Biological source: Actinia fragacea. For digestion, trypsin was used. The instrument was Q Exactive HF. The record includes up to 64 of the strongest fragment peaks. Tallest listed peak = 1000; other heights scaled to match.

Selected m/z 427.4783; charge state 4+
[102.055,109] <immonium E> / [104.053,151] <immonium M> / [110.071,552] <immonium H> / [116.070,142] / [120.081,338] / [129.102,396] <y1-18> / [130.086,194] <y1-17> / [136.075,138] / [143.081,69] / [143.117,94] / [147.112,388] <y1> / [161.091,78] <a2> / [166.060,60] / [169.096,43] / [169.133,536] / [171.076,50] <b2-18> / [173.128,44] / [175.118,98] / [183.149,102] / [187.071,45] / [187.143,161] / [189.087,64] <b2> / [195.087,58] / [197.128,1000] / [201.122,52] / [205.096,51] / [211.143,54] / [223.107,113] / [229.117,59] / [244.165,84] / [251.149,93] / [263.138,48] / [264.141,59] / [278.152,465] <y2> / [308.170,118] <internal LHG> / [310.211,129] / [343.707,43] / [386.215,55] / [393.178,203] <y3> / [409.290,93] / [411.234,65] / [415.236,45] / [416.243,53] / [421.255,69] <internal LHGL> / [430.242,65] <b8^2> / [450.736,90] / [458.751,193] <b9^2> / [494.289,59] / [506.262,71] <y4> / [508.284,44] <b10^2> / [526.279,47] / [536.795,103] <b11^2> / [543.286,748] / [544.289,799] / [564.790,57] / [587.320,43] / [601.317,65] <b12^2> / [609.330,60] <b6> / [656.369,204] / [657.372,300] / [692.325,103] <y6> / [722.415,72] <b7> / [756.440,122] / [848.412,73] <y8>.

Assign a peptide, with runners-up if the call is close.
STLHGLIHGVGEIDMK, probability 0.99